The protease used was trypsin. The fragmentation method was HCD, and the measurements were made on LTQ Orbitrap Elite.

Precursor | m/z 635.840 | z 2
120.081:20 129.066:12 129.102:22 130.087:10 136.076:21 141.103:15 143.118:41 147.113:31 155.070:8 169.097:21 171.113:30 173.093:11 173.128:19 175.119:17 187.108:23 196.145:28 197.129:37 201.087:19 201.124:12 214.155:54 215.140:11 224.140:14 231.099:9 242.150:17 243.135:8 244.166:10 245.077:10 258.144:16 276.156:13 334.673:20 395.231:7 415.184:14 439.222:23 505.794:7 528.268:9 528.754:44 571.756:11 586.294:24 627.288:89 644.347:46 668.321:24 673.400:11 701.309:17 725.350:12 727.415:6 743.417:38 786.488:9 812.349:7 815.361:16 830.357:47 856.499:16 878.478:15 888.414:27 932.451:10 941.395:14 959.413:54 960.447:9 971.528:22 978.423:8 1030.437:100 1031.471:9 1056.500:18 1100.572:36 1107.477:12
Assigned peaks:
- 175.119: y1
- 644.347: y5
- 743.417: y6
- 856.499: y7
- 971.528: y8
- 1100.572: y9
- 171.113: b2
- 415.184: b4
- 528.268: b5
- 143.118: a2
Proposed peptide: AVEDLVNQQVR
Probability correct: 0.99
Calculated monoisotopic mass: 1269.6677 Da | Matched intensity: 19% | Bonds covered: 6 of 10 | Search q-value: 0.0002